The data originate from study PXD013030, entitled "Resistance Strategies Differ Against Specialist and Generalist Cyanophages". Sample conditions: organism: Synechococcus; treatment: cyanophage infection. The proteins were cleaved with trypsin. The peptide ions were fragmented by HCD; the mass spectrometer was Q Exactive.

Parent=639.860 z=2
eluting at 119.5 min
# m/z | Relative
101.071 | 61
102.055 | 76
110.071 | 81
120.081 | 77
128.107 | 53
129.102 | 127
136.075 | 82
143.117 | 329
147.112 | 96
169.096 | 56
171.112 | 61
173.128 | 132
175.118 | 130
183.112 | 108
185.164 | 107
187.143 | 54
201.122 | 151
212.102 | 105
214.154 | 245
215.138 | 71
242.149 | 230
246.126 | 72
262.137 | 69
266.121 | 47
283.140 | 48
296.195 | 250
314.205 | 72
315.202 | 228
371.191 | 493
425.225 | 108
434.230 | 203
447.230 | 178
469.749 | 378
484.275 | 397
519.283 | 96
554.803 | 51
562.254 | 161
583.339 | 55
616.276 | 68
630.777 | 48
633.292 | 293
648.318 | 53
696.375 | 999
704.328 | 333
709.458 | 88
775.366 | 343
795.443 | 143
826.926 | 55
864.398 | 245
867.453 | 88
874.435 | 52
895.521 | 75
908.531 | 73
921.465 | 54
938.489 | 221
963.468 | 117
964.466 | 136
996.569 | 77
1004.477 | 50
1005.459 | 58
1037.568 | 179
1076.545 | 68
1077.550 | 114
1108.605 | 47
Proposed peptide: [Carbamidomethyl]-LAELVPAGGAPAR (prob. 0.85) / anything else (prob. 0.15)
Calculated monoisotopic mass: 1277.7092 Da | Explained intensity: 39% | Bonds covered: 6 of 12 | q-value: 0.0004 | Measured neutral mass: 1277.705 Da | Residues the ladder does not order: P6-A12
Peaks accounted for:
102.06,imm. E
143.12,a1
171.11,b1
175.12,y1
214.15,a2
242.15,b2
283.14,PAGG internal
371.19,b3
484.28,b4
519.28,y11^2+
554.80,y12^2+
583.34,b5
696.38,y8
795.44,y9
908.53,y10
1037.57,y11
1108.61,y12